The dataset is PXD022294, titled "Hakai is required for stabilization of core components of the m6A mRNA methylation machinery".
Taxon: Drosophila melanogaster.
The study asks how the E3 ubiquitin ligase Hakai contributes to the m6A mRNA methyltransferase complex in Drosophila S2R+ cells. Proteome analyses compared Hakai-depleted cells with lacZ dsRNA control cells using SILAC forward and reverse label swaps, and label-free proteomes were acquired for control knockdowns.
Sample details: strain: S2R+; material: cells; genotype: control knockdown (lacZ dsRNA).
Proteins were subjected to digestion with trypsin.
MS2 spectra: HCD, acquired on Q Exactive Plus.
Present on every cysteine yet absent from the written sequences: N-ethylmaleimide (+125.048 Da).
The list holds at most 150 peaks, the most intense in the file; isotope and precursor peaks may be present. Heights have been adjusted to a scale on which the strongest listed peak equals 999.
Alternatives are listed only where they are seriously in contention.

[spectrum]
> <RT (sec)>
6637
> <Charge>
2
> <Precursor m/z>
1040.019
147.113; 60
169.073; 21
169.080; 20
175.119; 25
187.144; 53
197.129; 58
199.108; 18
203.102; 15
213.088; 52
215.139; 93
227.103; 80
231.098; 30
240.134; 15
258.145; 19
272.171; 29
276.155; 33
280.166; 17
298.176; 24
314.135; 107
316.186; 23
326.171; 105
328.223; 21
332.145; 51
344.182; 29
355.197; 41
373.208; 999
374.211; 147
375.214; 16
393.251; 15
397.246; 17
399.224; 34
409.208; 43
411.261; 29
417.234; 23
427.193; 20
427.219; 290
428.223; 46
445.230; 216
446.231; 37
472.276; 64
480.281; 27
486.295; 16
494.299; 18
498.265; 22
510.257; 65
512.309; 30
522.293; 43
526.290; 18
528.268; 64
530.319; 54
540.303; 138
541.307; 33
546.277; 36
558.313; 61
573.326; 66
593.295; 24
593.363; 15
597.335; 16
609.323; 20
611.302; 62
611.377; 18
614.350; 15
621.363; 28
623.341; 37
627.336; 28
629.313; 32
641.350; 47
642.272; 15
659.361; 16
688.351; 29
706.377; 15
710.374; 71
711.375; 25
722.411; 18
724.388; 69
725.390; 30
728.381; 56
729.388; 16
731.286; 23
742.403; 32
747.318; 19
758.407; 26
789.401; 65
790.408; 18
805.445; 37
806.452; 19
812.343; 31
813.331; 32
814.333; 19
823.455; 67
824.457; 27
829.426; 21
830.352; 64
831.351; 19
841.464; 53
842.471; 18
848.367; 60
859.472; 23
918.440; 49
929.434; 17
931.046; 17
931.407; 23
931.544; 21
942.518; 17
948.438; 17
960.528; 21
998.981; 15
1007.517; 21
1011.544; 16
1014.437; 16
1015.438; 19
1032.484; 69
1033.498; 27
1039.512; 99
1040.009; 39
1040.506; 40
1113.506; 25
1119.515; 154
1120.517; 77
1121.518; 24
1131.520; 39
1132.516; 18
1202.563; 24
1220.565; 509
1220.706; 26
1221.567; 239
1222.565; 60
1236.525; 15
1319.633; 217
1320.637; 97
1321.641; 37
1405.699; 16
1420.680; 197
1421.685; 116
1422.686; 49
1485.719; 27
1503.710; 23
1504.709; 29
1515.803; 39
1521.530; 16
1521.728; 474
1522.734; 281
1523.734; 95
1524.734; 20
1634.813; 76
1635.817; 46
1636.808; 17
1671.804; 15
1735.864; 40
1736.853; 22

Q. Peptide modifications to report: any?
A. The answer is no.

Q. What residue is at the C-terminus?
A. It is lysine (K).

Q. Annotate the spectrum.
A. 147.113 y1; 276.155 y2; 373.208 y3; 472.276 y4; 573.326 y5; 688.351 y6; 789.401 y7; 918.440 y8; 1032.484 y9; 1119.515 y10; 1220.565 y11; 1319.633 y12; 1420.680 y13; 1521.728 y14; 1634.813 y15; 1735.864 y16; 215.139 b2; 344.182 b3; 445.230 b4; 558.313 b5; 659.361 b6; 859.472 b8; 960.528 b9; 258.145 y2-18; 355.197 y3-18; 1202.563 y11-18; 1503.710 y14-18; 1504.709 y14-17; 197.129 b2-18; 326.171 b3-18; 427.219 b4-18; 540.303 b5-18; 641.350 b6-18; 742.403 b7-18; 841.464 b8-18; 942.518 b9-18; 187.144 a2; 316.186 a3; 417.234 a4; 530.319 a5; 199.108 internal-PE-28; 203.102 internal-TT; 213.088 internal-TE-18; 227.103 internal-PE; 231.098 internal-TE; 280.166 internal-TVP-18; 298.176 internal-TVP; 314.135 internal-TET-18; 332.145 internal-TET; 374.211 y3+i; 375.214 y3+2i; 428.223 b4-18+i; 446.231 b4+i; 541.307 b5-18+i; 790.408 y7+i; 842.471 b8-18+i; 1120.517 y10+i; 1121.518 y10+2i; 1221.567 y11+i; 1222.565 y11+2i; 1320.637 y12+i; 1321.641 y12+2i; 1421.685 y13+i; 1422.686 y13+2i; 1522.734 y14+i; 1523.734 y14+2i; 1524.734 y14+3i; 1635.817 y15+i; 1636.808 y15+2i; 1736.853 y16+i

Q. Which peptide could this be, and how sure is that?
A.
1. ITETITTVTSNETDTVPEK (prob. 0.99)

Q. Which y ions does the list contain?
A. y1, y2, y3, y4, y5, y6, y7, y8, y9, y10, y11, y12, y13, y14, y15 and y16.

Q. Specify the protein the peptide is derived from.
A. Short stop, isoform H (shot, A1Z9J3), residues 3062 to 3080.

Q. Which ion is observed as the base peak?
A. It is y3 at m/z 373.208: the last 3 residues (PEK), charge 1+.

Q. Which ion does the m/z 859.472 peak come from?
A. Ion b8 is the peak at m/z 859.472: the first 8 residues (ITETITTV), charge 1+.